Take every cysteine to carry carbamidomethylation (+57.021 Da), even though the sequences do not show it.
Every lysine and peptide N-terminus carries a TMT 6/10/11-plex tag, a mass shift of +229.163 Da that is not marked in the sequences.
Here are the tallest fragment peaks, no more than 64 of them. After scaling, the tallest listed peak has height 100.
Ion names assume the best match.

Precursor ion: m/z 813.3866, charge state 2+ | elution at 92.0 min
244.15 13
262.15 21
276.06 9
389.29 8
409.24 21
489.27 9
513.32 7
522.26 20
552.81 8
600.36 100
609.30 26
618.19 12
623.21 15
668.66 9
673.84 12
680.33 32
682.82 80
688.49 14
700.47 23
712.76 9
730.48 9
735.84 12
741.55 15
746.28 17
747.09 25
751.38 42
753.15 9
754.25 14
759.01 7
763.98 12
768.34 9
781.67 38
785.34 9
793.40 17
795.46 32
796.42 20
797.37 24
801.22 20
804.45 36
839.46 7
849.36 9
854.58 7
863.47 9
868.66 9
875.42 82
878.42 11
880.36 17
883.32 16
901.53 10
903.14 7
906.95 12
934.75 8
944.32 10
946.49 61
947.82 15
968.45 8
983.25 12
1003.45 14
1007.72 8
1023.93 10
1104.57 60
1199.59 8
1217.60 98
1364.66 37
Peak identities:
y2	262.15
y3	409.24
y4	522.26
y5	623.21
y6	680.33
y7	751.38
y8	880.36
b4	746.28
b5	875.42
b6	946.49
b7	1003.45
b8	1104.57
b9	1217.60
b10	1364.66
y2-H2O	244.15
b9-H2O	1199.59
prec-H2O++	804.45
Likeliest peptide: NECLEAGTLFQD (confidence 99%)
Molecular formula: C66[13C]4H109N16[15N]O25S | Calculated mass: 1624.7606 Da | Precursor mass error: -1.2 ppm | Cleavages seen: 7 of 11 | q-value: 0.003 | Protein: Calpain-2 catalytic subunit (CAPN2, P17655) | Neutral mass: 1624.759 Da | Specificity: one end was not made by the enzyme | Order not shown by the fragments: N1-L4, Q11-D12

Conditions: In terms of species, the sample is from Homo sapiens. Conditions of this sample: fraction: 18. Enzyme used for proteolysis: trypsin. Fragment spectra were generated by CID and measured on Orbitrap Fusion Lumos. Fragment m/z values are accurate only to about 0.5.